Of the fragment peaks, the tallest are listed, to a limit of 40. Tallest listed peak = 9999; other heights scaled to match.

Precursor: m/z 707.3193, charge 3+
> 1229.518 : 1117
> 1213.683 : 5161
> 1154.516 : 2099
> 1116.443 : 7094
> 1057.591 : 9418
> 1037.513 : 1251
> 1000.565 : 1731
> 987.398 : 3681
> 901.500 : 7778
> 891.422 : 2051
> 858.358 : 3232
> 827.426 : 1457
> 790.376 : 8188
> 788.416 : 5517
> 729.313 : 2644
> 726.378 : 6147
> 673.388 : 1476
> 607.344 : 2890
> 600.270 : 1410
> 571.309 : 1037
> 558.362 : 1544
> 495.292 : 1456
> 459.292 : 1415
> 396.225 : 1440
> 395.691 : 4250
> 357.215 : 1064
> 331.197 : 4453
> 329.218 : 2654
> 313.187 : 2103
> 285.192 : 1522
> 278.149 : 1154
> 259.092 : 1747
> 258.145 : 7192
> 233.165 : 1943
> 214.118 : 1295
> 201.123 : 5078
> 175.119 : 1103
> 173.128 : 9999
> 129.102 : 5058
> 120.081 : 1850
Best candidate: RAENEEEEELTPELM[Oxidation]ER
ID confidence: confident, 99%
PTMs: oxidation on M15
Theoretical neutral mass: 2118.9375 Da
Matched intensity: 32%
Bonds covered: 8 of 16
Measured neutral mass: 2118.936 Da
Residues whose order the peaks leave open: R1-E5, P12-E16
Fragment assignments: 790.376 is y6, 1116.443 is b9, 726.378 is y6-CH4SO, 395.691 is y6^2+, 987.398 is b8, 858.358 is b7, 729.313 is b6, 891.422 is y7, 827.426 is y7-CH4SO, 600.270 is b5, 1229.518 is b10, 175.119 is y1
Further peaks fit a co-eluting peptide: TVGVGVINDVKPSK/2 at m/z 706.91, with 201.123 is b2, 258.145 is b3, 331.197 is y3, 357.215 is b4, 459.292 is y4, 558.362 is y5, 673.388 is y6

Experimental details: Conditions of this sample: organism: Metallosphaera javensis; material: whole cells; treatment: none (host monoculture). Enzyme used for proteolysis: trypsin. Instrument = Orbitrap Exploris 480; fragmentation = HCD.